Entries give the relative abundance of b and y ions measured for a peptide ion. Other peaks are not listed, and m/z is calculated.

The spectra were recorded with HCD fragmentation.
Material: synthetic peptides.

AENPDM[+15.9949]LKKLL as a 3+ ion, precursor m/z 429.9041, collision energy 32
132.102 23 y1
201.087 60 b2
245.186 23 y2
315.130 4 b3
373.281 17 y3
381.251 8 y6²⁺
438.765 15 y7²⁺
487.291 100 y8²⁺
501.376 13 y4
544.313 17 y9²⁺
608.834 4 y10²⁺
614.460 5 y5
761.495 8 y6
876.522 14 y7
973.575 7 y8

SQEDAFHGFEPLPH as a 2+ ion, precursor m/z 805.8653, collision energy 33
156.077 35 y1
216.098 14 b2
253.130 100 y2
345.140 2 b3
366.214 2 y3
460.167 3 b4
463.266 10 y4
467.233 2 y8²⁺
531.205 4 b5
574.736 2 b10²⁺
623.262 3 b11²⁺
678.273 3 b6
698.320 1 y12²⁺
739.377 1 y6
796.399 8 y7
815.332 10 b7
872.353 7 b8
933.458 8 y8
1019.422 8 b9
1080.526 3 y9
1148.464 19 b10
1151.563 2 y10
1245.517 5 b11
1266.590 2 y11
1358.601 18 b12
1395.633 2 y12

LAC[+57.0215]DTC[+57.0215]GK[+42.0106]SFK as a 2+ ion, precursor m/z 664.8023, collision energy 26
147.113 7 y1
185.128 22 b2
294.181 6 y2
345.159 16 b3
381.213 20 y3
435.213 2 y7²⁺
460.186 7 b4
551.319 4 y4
561.234 4 b5
572.742 100 y9²⁺
608.260 16 y10²⁺
608.340 17 y5
721.264 1 b6
768.371 27 y6
869.419 37 y7
948.391 3 b8
984.445 51 y8
1144.476 50 y9
1215.513 14 y10

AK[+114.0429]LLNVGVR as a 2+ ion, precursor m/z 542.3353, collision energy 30
175.119 6 y1
274.187 1 y2
314.182 15 b2
331.209 12 y3
427.266 12 b3
430.277 7 y4
506.817 15 y8²⁺
540.350 4 b4
544.320 25 y5
654.393 1 b5
657.404 47 y6
753.462 4 b6
770.488 100 y7

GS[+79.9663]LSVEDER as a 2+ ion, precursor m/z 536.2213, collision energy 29
175.119 8 y1
225.027 2 b2
304.162 31 y2
324.153 2 y5²⁺
419.188 10 y3
507.711 19 y8²⁺
548.231 41 y4
647.299 37 y5
734.332 100 y6
847.416 4 y7

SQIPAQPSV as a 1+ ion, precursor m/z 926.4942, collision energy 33
205.118 29 y2
216.098 100 b2
302.171 71 y3
329.182 29 b3
426.235 6 b4
430.230 11 y4
497.272 6 b5
598.320 57 y6
625.330 14 b6
711.404 9 y7

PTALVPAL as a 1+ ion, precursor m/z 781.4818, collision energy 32
199.108 7 b2
203.139 1 y2
270.145 43 b3
300.192 23 y3
383.229 100 b4
399.260 5 y4
482.297 28 b5
579.350 1 b6

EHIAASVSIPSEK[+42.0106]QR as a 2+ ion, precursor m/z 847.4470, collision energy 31
175.119 7 y1
267.109 100 b2
380.193 66 b3
451.230 24 b4
473.283 7 y3
522.267 22 b5
609.299 7 b6
689.358 2 y5
708.367 6 b7
782.926 2 y14²⁺
786.410 100 y6
795.400 8 b8
899.495 18 y7
908.484 3 b9
986.527 72 y8
1085.595 27 y9
1172.627 65 y10
1243.664 53 y11
1314.701 84 y12
1427.785 38 y13